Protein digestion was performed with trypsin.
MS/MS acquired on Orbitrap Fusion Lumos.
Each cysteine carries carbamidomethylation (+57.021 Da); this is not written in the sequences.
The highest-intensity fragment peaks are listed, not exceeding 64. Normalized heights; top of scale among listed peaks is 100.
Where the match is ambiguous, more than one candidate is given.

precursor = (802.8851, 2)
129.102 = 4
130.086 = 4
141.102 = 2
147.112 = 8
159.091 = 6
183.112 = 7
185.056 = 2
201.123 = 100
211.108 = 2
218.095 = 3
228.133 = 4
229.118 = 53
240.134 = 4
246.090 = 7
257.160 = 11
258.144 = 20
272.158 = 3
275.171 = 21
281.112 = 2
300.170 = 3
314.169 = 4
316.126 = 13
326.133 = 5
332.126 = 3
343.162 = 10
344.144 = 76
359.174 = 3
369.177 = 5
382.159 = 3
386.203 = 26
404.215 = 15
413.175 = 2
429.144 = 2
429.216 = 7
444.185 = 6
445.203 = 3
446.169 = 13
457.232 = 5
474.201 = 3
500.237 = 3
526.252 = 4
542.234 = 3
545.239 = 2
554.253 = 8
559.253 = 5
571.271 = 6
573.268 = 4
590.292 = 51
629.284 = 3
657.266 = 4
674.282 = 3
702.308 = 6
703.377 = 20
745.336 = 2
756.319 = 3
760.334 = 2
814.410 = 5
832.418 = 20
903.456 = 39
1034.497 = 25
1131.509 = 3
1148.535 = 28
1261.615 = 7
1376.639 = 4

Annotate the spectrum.
y1-H2O+	129.10
y1-NH3+	130.09
y1+	147.11
immonium W	159.09
a2+	201.12
b2-H2O+	211.11
int. NM-CO	218.10
int. LN	228.13
b2+	229.12
int. NM	246.09
y2-H2O+	257.16
y2-NH3+	258.14
y2+	275.17
int. IW	300.17
int. AEI	314.17
int. WE	316.13
b3-H2O+	326.13
int. MAE	332.13
int. DLN	343.16
b3+	344.14
int. LNM	359.17
y3-H2O+	386.20
y3+	404.22
int. WEQ	444.19
int. NMAE	446.17
b4+	457.23
int. DLNM	474.20
b5+	571.27
y4-NH3+	573.27
y4+	590.29
b6+	702.31
y5+	703.38
b7-NH3+	756.32
y6-H2O+	814.41
y6+	832.42
y7+	903.46
y8+	1034.50
y9-NH3+	1131.51
y9+	1148.54
y10+	1261.62
y11+	1376.64

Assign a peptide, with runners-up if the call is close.
DLDLNMAEIWEQK [99%]